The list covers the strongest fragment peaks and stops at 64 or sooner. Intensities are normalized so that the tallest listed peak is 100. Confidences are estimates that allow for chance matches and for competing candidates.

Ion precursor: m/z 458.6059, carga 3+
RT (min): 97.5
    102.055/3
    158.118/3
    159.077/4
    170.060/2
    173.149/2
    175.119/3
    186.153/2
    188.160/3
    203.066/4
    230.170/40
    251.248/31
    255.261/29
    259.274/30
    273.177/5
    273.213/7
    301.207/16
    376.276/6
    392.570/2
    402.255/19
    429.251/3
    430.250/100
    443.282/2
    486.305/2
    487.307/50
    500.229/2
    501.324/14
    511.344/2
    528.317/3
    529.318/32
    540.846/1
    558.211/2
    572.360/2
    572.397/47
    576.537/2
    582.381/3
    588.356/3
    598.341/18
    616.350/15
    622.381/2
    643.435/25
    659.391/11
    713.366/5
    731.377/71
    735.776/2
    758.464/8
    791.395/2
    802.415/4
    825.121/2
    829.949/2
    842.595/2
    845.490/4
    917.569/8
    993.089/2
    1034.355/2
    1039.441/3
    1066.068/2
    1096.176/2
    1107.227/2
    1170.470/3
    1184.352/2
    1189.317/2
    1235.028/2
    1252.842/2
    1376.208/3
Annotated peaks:
- 376.276: y1
- 572.397: y3
- 643.435: y4
- 758.464: y5
- 845.490: y6
- 301.207: b1
- 430.250: b2
- 529.318: b3
- 616.350: b4
- 731.377: b5
- 802.415: b6
- 598.341: b4-H2O
- 713.366: b5-H2O
- 273.213: a1
- 402.255: a2
- 501.324: a3
- 588.356: a4
- 203.066: int SD
- 102.055: imm. E
- 230.170: tag ion
Rank 1: (+229.16)-AEVSDALT(-18.01)K(+229.16) 0.90
Monoisotopic mass: 1372.7968 Da
Intensity explained: 64%
Cleavages seen: 7 of 8
Protein match: Rootletin (MGAL_10B030738, A0A8B6DTX0)
Residues: 743-751
Precursor neutral mass: 1372.796 Da

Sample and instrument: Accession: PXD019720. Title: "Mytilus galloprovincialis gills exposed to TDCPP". The material is from Mytilus galloprovincialis. The sample: run type: fraction series; material: gills; mixed conditions: control, solvent control (acetone) and TDCPP 10 µg/L at 7 and 28 days; extract: high pH reversed-phase peptide fraction; fraction: fraction 3. The protease used was trypsin. For these measurements the instrument was LTQ Orbitrap Elite.